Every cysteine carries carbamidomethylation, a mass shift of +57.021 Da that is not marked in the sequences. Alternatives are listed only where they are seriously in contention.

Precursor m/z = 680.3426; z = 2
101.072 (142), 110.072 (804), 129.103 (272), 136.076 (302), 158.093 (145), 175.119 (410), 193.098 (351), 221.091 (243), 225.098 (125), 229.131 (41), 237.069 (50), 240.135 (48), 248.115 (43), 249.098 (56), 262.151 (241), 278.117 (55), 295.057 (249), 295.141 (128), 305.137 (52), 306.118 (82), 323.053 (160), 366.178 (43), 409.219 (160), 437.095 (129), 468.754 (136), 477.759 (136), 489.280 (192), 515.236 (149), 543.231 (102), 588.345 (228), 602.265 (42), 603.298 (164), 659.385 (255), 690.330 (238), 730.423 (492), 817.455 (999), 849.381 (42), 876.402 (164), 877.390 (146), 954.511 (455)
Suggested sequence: GYGQHSAAVTAAAR
Certainty: very strong, 99%
PTMs: none
Molecular formula: C57H90N20O19
Theoretical neutral mass: 1358.6691 Da
Cleavages seen: 9 of 13
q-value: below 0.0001
Taxon: Neurospora crassa
Observed mass: 1358.671 Da
Order not shown by the fragments: G1-Y2, T10-A13
Annotation: 175.119 [y1+], 489.280 [y5+], 588.345 [y6+], 659.385 [y7+], 730.423 [y8+], 817.455 [y9+], 954.511 [y10+], 477.759 [y10++], 221.091 [b2+], 278.117 [b3+], 543.231 [b5+], 158.093 [y1-NH3+], 229.131 [y2-NH3+], 468.754 [y10-H2O++], 193.098 [a2+], 515.236 [a5+], 225.098 [int HS], 101.072 [immonium Q], 110.072 [immonium H], 136.076 [immonium Y]

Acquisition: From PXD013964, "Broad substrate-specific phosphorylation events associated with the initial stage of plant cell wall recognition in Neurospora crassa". The sample under study is from Neurospora crassa. Recorded for this sample: strain: FGSC 2489; genotype: wild type; medium: Vogel's salts, pre-grown on 2% sucrose; treatment: D-galacturonic acid + L-rhamnose; dose: 1 mM each; time: 2 minute. Digest: trypsin. Recorded on Q Exactive.